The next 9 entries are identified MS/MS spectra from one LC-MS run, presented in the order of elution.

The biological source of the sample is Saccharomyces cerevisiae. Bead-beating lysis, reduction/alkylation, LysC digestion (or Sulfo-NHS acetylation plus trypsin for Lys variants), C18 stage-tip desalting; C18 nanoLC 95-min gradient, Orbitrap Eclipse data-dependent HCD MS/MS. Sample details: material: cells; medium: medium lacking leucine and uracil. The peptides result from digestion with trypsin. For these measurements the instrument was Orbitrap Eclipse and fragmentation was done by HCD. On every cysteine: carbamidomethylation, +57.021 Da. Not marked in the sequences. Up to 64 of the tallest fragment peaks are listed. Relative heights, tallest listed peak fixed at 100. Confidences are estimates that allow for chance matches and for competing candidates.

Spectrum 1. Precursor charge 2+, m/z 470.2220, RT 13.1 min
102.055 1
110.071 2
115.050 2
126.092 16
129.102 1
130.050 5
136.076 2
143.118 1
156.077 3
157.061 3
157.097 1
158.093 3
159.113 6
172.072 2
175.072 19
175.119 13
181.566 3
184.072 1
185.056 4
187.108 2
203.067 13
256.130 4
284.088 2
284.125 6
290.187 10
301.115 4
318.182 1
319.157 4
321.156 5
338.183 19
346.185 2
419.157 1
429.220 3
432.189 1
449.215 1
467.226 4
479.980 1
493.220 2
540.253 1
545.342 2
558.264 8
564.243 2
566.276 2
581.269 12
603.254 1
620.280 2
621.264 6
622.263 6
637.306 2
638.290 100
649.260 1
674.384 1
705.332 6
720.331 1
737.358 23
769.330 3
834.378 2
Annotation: [(175.119, "y_1"), (346.185, "y_3"), (493.220, "y_4"), (622.263, "y_5"), (769.330, "y_6"), (318.182, "b_2"), (158.093, "y_1-NH3"), (429.220, "y_4-CH4SO"), (558.264, "y_5-CH4SO"), (705.332, "y_6-CH4SO"), (143.118, "a_1"), (290.187, "a_2"), (102.055, "immonium E"), (126.092, "immonium K(ac)-NH3")]
Peptide matches:
1. K[Acetyl]FEM[Oxidation]GNR (high, 90%)
Molecular formula: C39H62N12O13S; Theoretical neutral mass: 938.4280 Da; Share of listed intensity explained: 21%; Bonds covered: 5 of 6; Residues the ladder does not order: G5-N6
Probably co-isolated: DSVGNEYR (2+, m/z 470.21): b_2 203.067, y_2 338.183, y_3 467.226, y_4 581.269, y_5 638.290, y_6 737.358

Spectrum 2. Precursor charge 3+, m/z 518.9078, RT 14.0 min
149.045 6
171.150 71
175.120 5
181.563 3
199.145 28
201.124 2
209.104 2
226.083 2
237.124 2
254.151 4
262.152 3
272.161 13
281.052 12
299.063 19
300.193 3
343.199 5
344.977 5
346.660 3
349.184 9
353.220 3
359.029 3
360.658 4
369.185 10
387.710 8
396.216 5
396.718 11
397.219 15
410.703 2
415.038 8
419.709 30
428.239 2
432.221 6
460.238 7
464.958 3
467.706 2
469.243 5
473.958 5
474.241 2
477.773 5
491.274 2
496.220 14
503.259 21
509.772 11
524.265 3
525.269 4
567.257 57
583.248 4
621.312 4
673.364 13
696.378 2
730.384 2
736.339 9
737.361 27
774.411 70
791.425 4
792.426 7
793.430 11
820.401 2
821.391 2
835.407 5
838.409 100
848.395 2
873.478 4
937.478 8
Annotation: [(175.120, "y_1"), (474.241, "y_4"), (621.312, "y_5"), (736.339, "y_6"), (835.407, "y_7"), (209.104, "b_2"), (583.248, "b_6"), (360.658, "b_7 2+"), (467.706, "b_9 2+")]
Peptide matches:
1. HAESTGHVDFGQNR (high, 90%)
Molecular formula: C64H95N23O23; Theoretical neutral mass: 1553.6971 Da; Share of listed intensity explained: 5%; Bonds covered: 7 of 13; Residues the ladder does not order: H1-A2, E3-G6, G11-N13

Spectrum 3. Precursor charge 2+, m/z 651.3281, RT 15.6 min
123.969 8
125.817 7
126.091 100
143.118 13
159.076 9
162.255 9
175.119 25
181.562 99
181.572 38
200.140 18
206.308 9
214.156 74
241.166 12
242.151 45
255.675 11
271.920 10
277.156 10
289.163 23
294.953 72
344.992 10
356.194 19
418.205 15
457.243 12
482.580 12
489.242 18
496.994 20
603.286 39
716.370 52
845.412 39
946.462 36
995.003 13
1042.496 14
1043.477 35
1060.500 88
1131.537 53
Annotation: [(175.119, "y_1"), (289.163, "y_2"), (418.205, "y_3"), (489.242, "y_4"), (603.286, "y_5"), (716.370, "y_6"), (845.412, "y_7"), (946.462, "y_8"), (1060.500, "y_9"), (1131.537, "y_10"), (242.151, "b_2"), (356.194, "b_3"), (457.243, "b_4"), (1042.496, "y_9-H2O"), (1043.477, "y_9-NH3"), (143.118, "a_1"), (214.156, "a_2"), (126.091, "immonium K(ac)-NH3")]
Peptide matches:
1. K[Acetyl]ANTEINAENR (very high, 99%)
Molecular formula: C52H88N18O21; Theoretical neutral mass: 1300.6371 Da; Share of listed intensity explained: 65%; Bonds covered: 10 of 10; Residues the ladder does not order: none

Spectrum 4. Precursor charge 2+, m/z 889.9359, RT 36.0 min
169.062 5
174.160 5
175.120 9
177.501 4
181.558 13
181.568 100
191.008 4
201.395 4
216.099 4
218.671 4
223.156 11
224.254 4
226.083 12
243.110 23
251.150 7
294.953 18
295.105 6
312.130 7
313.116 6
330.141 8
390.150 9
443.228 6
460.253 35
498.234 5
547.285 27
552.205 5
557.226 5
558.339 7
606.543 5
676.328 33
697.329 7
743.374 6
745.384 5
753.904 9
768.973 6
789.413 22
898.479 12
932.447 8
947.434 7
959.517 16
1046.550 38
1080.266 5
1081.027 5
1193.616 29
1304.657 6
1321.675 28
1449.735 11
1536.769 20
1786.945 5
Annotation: [(175.120, "y_1"), (460.253, "y_4"), (547.285, "y_5"), (676.328, "y_6"), (789.413, "y_7"), (959.517, "y_8"), (1046.550, "y_9"), (1193.616, "y_10"), (1321.675, "y_11"), (1449.735, "y_12"), (1536.769, "y_13"), (243.110, "b_2"), (330.141, "b_3"), (443.228, "y_4-NH3"), (1304.657, "y_11-NH3"), (226.083, "b_2-NH3"), (312.130, "b_3-H2O"), (313.116, "b_3-NH3"), (216.099, "int QS")]
Peptide matches:
1. NQSQQFSK[Acetyl]IESPSTR (high, 90%)
Molecular formula: C74H119N23O28; Theoretical neutral mass: 1777.8595 Da; Share of listed intensity explained: 54%; Bonds covered: 11 of 14; Residues the ladder does not order: N1-Q2, P12-T14

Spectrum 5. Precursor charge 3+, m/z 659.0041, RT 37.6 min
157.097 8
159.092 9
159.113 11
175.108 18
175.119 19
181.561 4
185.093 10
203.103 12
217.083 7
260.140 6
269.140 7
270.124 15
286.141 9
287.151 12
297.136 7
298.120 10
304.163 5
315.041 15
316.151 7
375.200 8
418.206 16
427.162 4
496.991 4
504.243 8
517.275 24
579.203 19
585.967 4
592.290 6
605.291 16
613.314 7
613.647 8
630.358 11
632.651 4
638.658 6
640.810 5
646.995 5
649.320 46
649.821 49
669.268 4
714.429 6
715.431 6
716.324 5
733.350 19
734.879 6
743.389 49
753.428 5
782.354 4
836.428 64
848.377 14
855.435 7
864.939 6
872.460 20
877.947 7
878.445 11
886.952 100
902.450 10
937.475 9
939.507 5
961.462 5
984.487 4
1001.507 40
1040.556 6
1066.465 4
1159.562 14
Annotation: [(175.119, "y_1"), (304.163, "y_2"), (375.200, "y_3"), (504.243, "y_4"), (605.291, "y_5"), (733.350, "y_6"), (848.377, "y_7"), (961.462, "y_8"), (1159.562, "y_10"), (743.389, "y_12 2+"), (886.952, "y_14 2+"), (937.475, "y_15 2+"), (203.103, "b_2"), (836.428, "b_14 2+"), (716.324, "y_6-NH3"), (649.821, "y_11-NH3 2+"), (734.879, "y_12-NH3 2+"), (877.947, "y_14-H2O 2+"), (878.445, "y_14-NH3 2+"), (185.093, "b_2-H2O"), (286.141, "b_3-H2O"), (613.314, "b_10-NH3 2+"), (175.108, "a_2"), (159.092, "immonium W")]
Peptide matches:
1. TTTWK[Acetyl]RPTLDQTEAER (very high, 99%)
Molecular formula: C84H135N25O30; Theoretical neutral mass: 1973.9807 Da; Share of listed intensity explained: 54%; Bonds covered: 12 of 15; Residues the ladder does not order: T3-W4, K5-R6, P7-T8

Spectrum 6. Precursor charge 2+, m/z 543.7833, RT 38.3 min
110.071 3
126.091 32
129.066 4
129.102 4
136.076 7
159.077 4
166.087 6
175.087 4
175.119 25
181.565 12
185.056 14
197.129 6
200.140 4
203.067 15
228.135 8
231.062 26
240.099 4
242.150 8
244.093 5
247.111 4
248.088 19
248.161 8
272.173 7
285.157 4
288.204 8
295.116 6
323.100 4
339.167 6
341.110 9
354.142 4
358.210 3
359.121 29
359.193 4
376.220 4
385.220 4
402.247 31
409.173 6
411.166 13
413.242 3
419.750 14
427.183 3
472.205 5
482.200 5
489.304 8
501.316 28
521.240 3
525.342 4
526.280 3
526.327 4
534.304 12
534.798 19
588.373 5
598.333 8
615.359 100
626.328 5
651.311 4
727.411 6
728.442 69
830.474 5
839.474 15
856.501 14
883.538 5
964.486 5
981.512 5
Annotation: [(175.119, "y_1"), (288.204, "y_2"), (402.247, "y_3"), (501.316, "y_4"), (615.359, "y_5"), (728.442, "y_6"), (856.501, "y_7"), (231.062, "b_2"), (359.121, "b_3"), (472.205, "b_4"), (385.220, "y_3-NH3"), (598.333, "y_5-NH3"), (839.474, "y_7-NH3"), (341.110, "b_3-H2O"), (203.067, "a_2"), (200.140, "int LN-CO"), (228.135, "int LN"), (242.150, "int QL"), (244.093, "int DQ")]
Peptide matches:
1. DDQLNVNLR (very high, 99%)
Molecular formula: C44H75N15O17; Theoretical neutral mass: 1085.5465 Da; Share of listed intensity explained: 57%; Bonds covered: 7 of 8; Residues the ladder does not order: none

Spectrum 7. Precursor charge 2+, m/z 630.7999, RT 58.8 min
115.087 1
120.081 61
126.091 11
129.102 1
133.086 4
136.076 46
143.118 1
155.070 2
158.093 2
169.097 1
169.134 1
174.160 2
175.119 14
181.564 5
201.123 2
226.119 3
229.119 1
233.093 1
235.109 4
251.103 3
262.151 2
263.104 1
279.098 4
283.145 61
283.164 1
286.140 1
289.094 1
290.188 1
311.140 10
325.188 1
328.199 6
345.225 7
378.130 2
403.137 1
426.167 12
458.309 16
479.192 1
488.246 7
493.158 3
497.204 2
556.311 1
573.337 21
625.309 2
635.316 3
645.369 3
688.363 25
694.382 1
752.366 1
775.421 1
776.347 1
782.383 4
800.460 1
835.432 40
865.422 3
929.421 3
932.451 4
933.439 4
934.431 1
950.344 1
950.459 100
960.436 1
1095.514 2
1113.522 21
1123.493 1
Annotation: [(175.119, "y_1"), (345.225, "y_2"), (458.309, "y_3"), (573.337, "y_4"), (688.363, "y_5"), (835.432, "y_6"), (950.459, "y_7"), (1113.522, "y_8"), (311.140, "b_2"), (426.167, "b_3"), (158.093, "y_1-NH3"), (328.199, "y_2-NH3"), (556.311, "y_4-NH3"), (932.451, "y_7-H2O"), (933.439, "y_7-NH3"), (1095.514, "y_8-H2O"), (283.145, "a_2"), (201.123, "int DI-CO"), (229.119, "int DI"), (235.109, "int DF-CO"), (251.103, "int YD-CO"), (263.104, "int DF"), (279.098, "int YD"), (378.130, "int DFD"), (493.158, "int DFDD"), (120.081, "immonium F"), (126.091, "immonium K(ac)-NH3"), (136.076, "immonium Y"), (143.118, "immonium K(ac)")]
Peptide matches:
1. FYDFDDIK[Acetyl]R (very high, 99%)
Molecular formula: C59H81N13O18; Theoretical neutral mass: 1259.5823 Da; Share of listed intensity explained: 87%; Bonds covered: 8 of 8; Residues the ladder does not order: none

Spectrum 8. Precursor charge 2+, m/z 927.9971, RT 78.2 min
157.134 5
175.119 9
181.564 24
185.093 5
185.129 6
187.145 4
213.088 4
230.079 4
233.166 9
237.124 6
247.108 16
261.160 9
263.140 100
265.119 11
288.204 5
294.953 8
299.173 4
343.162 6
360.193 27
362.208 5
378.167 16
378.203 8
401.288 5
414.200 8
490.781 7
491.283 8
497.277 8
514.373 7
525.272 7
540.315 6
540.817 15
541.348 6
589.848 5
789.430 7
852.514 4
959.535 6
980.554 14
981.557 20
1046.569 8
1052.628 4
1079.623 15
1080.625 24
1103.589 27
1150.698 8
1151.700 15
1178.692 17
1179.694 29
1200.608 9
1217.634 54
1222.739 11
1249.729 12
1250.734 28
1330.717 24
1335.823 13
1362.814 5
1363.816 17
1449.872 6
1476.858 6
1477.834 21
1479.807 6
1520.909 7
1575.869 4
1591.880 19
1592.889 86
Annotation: [(175.119, "y_1"), (288.204, "y_2"), (401.288, "y_3"), (514.373, "y_4"), (789.430, "y_6"), (959.535, "y_7"), (1046.569, "y_8"), (1103.589, "y_9"), (1217.634, "y_10"), (1330.717, "y_11"), (265.119, "b_2"), (378.203, "b_3"), (525.272, "b_4"), (1200.608, "y_10-NH3"), (247.108, "b_2-H2O"), (360.193, "b_3-H2O"), (237.124, "a_2"), (497.277, "a_4"), (362.208, "int TLF")]
Peptide matches:
1. YTLFINGSK[Acetyl]CDIILR (very high, 99%)
Molecular formula: C84H135N21O24S; Theoretical neutral mass: 1853.9710 Da; Share of listed intensity explained: 28%; Bonds covered: 12 of 14; Residues the ladder does not order: Y1-T2, C10-D11

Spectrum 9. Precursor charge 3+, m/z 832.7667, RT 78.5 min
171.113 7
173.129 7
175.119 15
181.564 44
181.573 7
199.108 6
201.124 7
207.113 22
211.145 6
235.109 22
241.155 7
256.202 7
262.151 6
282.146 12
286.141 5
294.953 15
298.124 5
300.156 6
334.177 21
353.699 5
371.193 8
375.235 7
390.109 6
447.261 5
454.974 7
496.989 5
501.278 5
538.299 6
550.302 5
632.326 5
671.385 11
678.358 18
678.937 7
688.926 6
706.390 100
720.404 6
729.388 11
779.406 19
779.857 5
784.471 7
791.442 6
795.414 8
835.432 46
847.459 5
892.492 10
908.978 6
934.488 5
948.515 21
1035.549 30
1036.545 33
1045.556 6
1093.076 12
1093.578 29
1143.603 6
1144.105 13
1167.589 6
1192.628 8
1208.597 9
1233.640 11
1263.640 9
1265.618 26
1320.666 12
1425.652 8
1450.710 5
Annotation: [(175.119, "y_1"), (262.151, "y_2"), (375.235, "y_3"), (538.299, "y_4"), (706.390, "y_6"), (353.699, "y_6 2+"), (835.432, "y_7"), (948.515, "y_8"), (1035.549, "y_9"), (1263.640, "y_11"), (632.326, "y_11 2+"), (1320.666, "y_12"), (235.109, "b_2"), (334.177, "b_3"), (447.261, "b_4"), (847.459, "b_7"), (934.488, "b_8"), (1233.640, "b_11"), (207.113, "a_2"), (173.129, "int SL-CO"), (201.124, "int SL"), (282.146, "int EK[Acetyl]-H2O"), (300.156, "int EK[Acetyl]"), (1036.545, "y_9 M+1")]
Peptide matches:
1. AYVITEK[Acetyl]SLEGPMSIEPAYISR (very high, 99%)
Molecular formula: C112H178N26O36S; Theoretical neutral mass: 2495.2618 Da; Share of listed intensity explained: 51%; Bonds covered: 15 of 21; Residues the ladder does not order: A1-Y2, T5-K7, L9-E10, P12-M13, P17-A18